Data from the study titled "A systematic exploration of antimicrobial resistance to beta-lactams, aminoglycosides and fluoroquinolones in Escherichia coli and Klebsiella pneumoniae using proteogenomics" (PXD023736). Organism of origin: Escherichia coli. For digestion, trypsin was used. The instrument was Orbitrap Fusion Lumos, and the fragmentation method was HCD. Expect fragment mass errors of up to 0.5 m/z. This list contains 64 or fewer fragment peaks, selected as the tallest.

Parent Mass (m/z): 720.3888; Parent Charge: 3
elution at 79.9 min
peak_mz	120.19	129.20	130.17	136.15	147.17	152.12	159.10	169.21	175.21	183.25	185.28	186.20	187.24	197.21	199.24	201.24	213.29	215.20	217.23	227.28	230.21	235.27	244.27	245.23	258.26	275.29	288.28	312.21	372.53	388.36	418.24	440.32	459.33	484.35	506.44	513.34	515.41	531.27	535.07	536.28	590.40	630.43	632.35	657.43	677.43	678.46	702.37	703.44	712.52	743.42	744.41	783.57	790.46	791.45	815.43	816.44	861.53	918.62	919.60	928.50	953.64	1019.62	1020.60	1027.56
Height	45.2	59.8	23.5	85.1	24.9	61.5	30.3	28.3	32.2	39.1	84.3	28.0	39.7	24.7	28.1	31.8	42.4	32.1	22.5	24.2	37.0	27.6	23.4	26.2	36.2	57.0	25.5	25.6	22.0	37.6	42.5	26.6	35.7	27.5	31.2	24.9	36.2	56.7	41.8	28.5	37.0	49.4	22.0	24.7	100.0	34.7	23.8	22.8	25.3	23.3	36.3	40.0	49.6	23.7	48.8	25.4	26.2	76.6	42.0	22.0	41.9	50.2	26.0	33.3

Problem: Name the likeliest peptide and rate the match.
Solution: VLPC[+57.0215]C[+57.0215]IVGGALTGAISMAIGAK
Probability correct: 90%

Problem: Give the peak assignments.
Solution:
ion	m/z
y1-H2O	129.20
y1	147.17
a2	185.28
b2	213.29
y5²⁺	230.21
y3	275.29
y4	388.36
y5	459.33
y6	590.40
b5	630.43
y7	677.43
y7 isotope	678.46
b6	743.42
y8	790.46
y8 isotope	791.45
y9	861.53
y10	918.62
y10 isotope	919.60
y11	1019.62
y11 isotope	1020.60
b10	1027.56

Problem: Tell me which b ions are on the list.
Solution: b2, b5, b6 and b10.

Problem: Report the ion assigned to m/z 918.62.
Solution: The peak at m/z 918.62 is the ion y10, which here means the last 10 residues (GAISMAIGAK), charge 1+.

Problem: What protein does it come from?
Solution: PTS system fructose-specific EIIB'BC component (fruA, P20966), residues 489 to 510.